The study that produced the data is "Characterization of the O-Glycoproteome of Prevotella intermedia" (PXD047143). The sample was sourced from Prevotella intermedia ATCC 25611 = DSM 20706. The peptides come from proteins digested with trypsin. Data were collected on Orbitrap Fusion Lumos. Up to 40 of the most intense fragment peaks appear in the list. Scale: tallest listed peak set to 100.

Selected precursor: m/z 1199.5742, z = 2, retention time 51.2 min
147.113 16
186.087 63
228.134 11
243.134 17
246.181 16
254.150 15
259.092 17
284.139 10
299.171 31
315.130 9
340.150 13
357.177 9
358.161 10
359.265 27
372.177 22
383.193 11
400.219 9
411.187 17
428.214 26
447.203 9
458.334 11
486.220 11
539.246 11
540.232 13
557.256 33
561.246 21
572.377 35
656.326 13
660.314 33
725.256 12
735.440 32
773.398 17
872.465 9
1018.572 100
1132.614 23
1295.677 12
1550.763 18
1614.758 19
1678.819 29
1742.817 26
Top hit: ANIEEVGAGDM[Oxidation]YNPWYNVLVK
Probability correct: 99%
Also possible: -
Mods: oxidation on M11
Formula: C108H160N26O34S
Calculated monoisotopic mass: 2397.1311 Da
Mass error: +1.1 ppm
Intensity explained: 93%
Bonds covered: 15 of 20
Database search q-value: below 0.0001
Stretches of unproven order: A1-N2, G7-A8, G9-M11, P14-W15
Matched peaks:
y8	1018.572
b2	186.087
y5	572.377
b5	557.256
int(PWYNV)	660.314
y6	735.440
b3	299.171
y15-CH4SO	1678.819
y3	359.265
y15	1742.817
b4	428.214
y9	1132.614
int(IEE)	372.177
int(YNPW)	561.246
y13	1614.758
y13-CH4SO	1550.763
int(EE)	259.092
b4-NH3	411.187
int(IE)	243.134
int(PWYNVL)	773.398
y1	147.113
y2	246.181
b5-NH3	540.232
int(EEV-H2O)	340.150
b6	656.326
y10	1295.677
int(NI)	228.134
b5-H2O	539.246
int(NIEE)	486.220
y4	458.334
int(PW)	284.139
int(EEV)	358.161
int(PWY)	447.203
int(NIE)	357.177
a4	400.219